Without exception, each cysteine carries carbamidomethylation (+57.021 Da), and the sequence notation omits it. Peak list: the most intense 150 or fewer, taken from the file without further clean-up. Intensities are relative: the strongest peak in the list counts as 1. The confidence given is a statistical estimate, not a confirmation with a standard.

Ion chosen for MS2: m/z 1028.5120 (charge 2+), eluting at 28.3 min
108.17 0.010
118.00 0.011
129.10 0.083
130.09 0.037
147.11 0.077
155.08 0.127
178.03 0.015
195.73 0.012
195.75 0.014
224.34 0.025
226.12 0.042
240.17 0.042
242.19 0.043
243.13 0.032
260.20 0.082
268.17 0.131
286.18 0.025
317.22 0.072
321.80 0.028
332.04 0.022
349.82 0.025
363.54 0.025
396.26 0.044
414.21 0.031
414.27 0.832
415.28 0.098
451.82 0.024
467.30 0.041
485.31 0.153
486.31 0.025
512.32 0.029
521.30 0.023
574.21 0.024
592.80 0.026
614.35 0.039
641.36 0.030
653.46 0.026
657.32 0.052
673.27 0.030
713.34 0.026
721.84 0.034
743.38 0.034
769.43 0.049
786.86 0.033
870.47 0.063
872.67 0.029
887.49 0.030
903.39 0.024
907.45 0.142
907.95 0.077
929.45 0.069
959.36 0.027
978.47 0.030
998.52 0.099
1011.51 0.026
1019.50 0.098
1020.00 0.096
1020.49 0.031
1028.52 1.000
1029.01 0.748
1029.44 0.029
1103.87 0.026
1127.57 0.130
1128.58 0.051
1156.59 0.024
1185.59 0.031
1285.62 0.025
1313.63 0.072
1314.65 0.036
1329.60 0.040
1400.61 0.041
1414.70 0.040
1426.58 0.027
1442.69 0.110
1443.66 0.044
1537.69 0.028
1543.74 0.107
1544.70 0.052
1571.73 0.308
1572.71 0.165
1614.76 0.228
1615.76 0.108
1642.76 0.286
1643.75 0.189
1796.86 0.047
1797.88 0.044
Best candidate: LELREQTQEGEEEAPGLK
Est. probability: 0.99
PTMs: none | Elemental formula: C86H142N24O34 | Theoretical neutral mass: 2055.0120 Da | Precursor mass error: -1.3 ppm | Intensity explained: 79% | Measured neutral mass: 2055.009 Da
Peak labels:
m/z 129.10: y(1)-H2O
m/z 130.09: y(1)-NH3
m/z 147.11: y(1)
m/z 155.08: int(PG)
m/z 226.12: int(APG)
m/z 242.19: y(2)-H2O
m/z 243.13: b(2)
m/z 260.20: y(2)
m/z 268.17: int(PGL)
m/z 317.22: y(3)
m/z 396.26: y(4)-H2O
m/z 414.27: y(4)
m/z 415.28: y(4) iso1
m/z 485.31: y(5)
m/z 486.31: y(5) iso1
m/z 512.32: b(4)
m/z 592.80: b(10)++
m/z 614.35: y(6)
m/z 641.36: b(5)
m/z 657.32: b(11)++
m/z 721.84: b(12)++
m/z 743.38: y(7)
m/z 769.43: b(6)
m/z 870.47: b(7)
m/z 907.45: y(16)++
m/z 907.95: y(16)++ iso1
m/z 929.45: y(9)
m/z 998.52: b(8)
m/z 1019.50: precursor-H2O++
m/z 1020.00: precursor-H2O++ iso1
m/z 1020.49: precursor-H2O++ iso2
m/z 1028.52: precursor++
m/z 1029.01: precursor++ iso1
m/z 1127.57: b(9)
m/z 1128.58: b(9) iso1
m/z 1313.63: b(11)
m/z 1442.69: b(12)
m/z 1544.70: y(14)
m/z 1571.73: b(13)
m/z 1614.76: a(14)
m/z 1615.76: a(14) iso1
m/z 1642.76: b(14)
m/z 1796.86: b(16)

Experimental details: Sample details: run type: standard. Note that fragmentation was by HCD. Material: synthetic peptides.